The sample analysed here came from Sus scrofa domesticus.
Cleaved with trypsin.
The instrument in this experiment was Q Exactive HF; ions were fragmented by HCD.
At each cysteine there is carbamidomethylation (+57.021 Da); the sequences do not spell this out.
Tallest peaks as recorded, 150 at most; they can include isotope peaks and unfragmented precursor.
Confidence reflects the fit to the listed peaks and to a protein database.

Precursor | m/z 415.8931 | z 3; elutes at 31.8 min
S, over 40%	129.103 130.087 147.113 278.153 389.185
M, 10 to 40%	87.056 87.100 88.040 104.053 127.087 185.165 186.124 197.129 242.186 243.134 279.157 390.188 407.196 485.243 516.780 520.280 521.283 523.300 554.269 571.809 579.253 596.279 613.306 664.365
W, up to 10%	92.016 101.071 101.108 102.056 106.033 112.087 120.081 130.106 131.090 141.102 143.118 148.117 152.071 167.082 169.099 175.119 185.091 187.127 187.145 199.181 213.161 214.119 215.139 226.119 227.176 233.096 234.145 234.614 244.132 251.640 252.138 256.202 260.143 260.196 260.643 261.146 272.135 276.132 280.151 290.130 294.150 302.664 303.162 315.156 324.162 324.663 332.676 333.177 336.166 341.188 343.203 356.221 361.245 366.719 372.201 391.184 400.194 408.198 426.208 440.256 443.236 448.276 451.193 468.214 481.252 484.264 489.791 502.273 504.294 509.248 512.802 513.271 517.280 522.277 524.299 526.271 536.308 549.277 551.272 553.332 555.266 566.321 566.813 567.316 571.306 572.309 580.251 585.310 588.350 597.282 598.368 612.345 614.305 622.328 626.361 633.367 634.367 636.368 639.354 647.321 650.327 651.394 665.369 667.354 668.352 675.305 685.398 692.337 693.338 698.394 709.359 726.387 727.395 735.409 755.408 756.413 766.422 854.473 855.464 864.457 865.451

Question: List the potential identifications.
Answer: NVRDQLIEMK
How sure: secure, 99%
Alternatives: -

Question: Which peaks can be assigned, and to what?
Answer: 87.056 a1, 88.040 D immonium, 101.071 Q immonium, 101.108 K immonium, 102.056 E immonium, 104.053 M immonium, 112.087 R-NH3 immonium, 129.103 y1-H2O, 130.087 y1-NH3, 130.106 y1-H2O iso1, 131.090 y1-NH3 iso1, 147.113 y1, 148.117 y1 iso1, 186.124 a2, 187.127 a2 iso1, 199.181 LI-CO internal, 214.119 b2, 215.139 IE-CO internal, 227.176 LI internal, 234.614 b4-NH3²⁺, 243.134 IE internal, 251.640 y4-H2O²⁺, 260.143 y2-H2O, 261.146 y2-H2O iso1, 272.135 RD internal, 278.153 y2, 279.157 y2 iso1, 389.185 y3-H2O, 390.188 y3-H2O iso1, 400.194 RDQ internal, 407.196 y3, 408.198 y3 iso1, 485.243 b4, 502.273 y4-H2O, 516.780 y8²⁺, 517.280 y8²⁺ iso1, 520.280 y4, 521.283 y4 iso1, 585.310 a5, 596.279 b5-NH3, 597.282 b5-NH3 iso1, 613.306 b5, 614.305 b5 iso1, 633.367 y5, 634.367 y5 iso1, 698.394 a6, 709.359 b6-NH3, 726.387 b6, 727.395 b6 iso1

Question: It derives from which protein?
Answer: Fibrinogen alpha chain (A0A8D1JIP8), residues 159 to 168 (other genes whose proteins hold it: 15).

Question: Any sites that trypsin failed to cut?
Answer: 1, located after R3.

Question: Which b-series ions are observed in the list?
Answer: b2, b4, b5 and b6.

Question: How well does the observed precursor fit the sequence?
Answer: A theoretical m/z of 415.8922 puts the error at +2.2 ppm.